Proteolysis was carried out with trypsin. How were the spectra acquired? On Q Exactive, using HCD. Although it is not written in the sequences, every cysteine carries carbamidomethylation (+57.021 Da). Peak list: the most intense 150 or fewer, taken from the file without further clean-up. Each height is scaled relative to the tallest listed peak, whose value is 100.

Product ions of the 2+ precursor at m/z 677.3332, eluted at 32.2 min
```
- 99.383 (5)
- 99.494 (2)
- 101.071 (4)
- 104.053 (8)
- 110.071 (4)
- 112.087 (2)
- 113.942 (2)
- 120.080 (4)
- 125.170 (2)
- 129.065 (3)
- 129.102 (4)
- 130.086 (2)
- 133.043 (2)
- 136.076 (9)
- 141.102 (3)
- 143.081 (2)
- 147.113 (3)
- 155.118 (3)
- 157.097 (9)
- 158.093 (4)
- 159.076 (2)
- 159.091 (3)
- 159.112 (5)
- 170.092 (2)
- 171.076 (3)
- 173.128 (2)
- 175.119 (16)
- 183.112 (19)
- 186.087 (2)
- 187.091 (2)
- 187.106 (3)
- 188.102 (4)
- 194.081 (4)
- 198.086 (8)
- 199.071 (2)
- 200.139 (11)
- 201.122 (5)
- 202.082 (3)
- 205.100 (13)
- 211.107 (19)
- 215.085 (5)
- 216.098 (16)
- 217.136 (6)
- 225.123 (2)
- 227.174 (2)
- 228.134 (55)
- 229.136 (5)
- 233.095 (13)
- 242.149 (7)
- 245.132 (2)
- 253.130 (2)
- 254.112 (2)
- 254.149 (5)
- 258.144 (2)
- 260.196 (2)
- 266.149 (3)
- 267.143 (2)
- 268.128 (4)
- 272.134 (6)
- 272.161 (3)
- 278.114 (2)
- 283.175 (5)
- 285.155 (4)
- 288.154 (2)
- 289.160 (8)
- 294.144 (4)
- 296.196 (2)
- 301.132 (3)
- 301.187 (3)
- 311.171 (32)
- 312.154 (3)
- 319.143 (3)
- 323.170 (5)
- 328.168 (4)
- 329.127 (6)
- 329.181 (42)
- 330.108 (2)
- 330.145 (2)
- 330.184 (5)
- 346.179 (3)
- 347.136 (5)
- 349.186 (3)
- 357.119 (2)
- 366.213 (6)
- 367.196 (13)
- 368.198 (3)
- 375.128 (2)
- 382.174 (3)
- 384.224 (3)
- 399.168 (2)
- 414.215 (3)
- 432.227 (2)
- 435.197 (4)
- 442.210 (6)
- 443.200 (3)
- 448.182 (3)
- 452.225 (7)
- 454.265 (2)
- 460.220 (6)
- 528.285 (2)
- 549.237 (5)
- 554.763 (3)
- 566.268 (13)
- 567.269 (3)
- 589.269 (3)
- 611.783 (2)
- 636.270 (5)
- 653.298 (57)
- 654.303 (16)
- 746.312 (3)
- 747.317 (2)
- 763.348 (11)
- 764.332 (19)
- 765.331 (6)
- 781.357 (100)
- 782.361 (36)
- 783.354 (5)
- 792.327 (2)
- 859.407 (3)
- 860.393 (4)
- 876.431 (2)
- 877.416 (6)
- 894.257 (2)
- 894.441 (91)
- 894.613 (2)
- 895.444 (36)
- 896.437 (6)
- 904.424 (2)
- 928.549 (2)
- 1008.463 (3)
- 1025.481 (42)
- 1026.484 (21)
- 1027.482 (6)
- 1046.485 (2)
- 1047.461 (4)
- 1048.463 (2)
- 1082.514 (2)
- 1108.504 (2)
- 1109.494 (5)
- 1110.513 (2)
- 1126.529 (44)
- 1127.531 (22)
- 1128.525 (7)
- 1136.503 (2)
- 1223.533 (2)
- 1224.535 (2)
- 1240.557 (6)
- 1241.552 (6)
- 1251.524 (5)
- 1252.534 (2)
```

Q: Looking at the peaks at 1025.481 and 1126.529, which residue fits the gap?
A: The peaks are 101.048 apart, matching threonine (T) with residue mass 101.048.

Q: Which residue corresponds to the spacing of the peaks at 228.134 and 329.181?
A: The peaks are 101.047 apart, matching threonine (T) with residue mass 101.048.

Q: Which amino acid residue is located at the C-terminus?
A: That is arginine (R).

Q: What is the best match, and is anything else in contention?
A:
* LNTMIQSNYNR - 0.99

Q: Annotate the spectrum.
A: 781.357 -> y6, 894.441 -> y7, 653.298 -> y5, 228.134 -> b2, 1126.529 -> y9, 329.181 -> b3, 1025.481 -> y8, 782.361 -> y6 13C, 895.444 -> y7 13C, 311.171 -> b3-H2O, 1127.531 -> y9 13C, 1026.484 -> y8 13C, 764.332 -> y6-NH3, 211.107 -> b2-NH3, 175.119 -> y1, 216.098 -> int(NT), 654.303 -> y5 13C, 233.095 -> int(TM), 205.100 -> int(TM-CO), 566.268 -> y4, 200.139 -> a2, 763.348 -> y6-H2O, 136.076 -> immonium Y, 104.053 -> immonium M, 198.086 -> int(NT-H2O), 289.160 -> y2, 452.225 -> y3, 1128.525 -> y9 13C2, 242.149 -> int(IQ), 877.416 -> y7-NH3, 272.134 -> y2-NH3, 765.331 -> y6-NH3 13C, 217.136 -> int(MI-CO), 460.220 -> b4, 442.210 -> b4-H2O, 329.127 -> int(NTM-H2O), 1027.482 -> y8 13C2, 1109.494 -> y9-NH3, 330.184 -> b3 13C, 229.136 -> b2 13C, 549.237 -> y4-NH3, 347.136 -> int(NTM), 636.270 -> y5-NH3, 215.085 -> int(TM-H2O), 101.071 -> immonium Q, 328.168 -> int(TMI-H2O), 188.102 -> int(NT-CO), 158.093 -> y1-NH3, 435.197 -> y3-NH3, 202.082 -> int(SN), 1008.463 -> y8-NH3, 382.174 -> y6-H2O++, 301.187 -> a3, 346.179 -> int(TMI), 312.154 -> b3-NH3, 443.200 -> b4-NH3, 554.763 -> y9-H2O++, 567.269 -> y4 13C, 112.087 -> immonium R-NH3, 876.431 -> y7-H2O, 432.227 -> a4, 245.132 -> int(MI), 611.783 -> y10-H2O++, 278.114 -> int(NY)

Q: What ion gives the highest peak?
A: The peak at m/z 781.357 is y6: the last 6 residues (QSNYNR), charge 1+.

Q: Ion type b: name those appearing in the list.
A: b2, b3 and b4.

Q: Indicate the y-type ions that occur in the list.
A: y1, y2, y3, y4, y5, y6, y7, y8 and y9.

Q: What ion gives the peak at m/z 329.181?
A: mz=329.181; ion=b3; description=the first 3 residues (LNT), charge 1+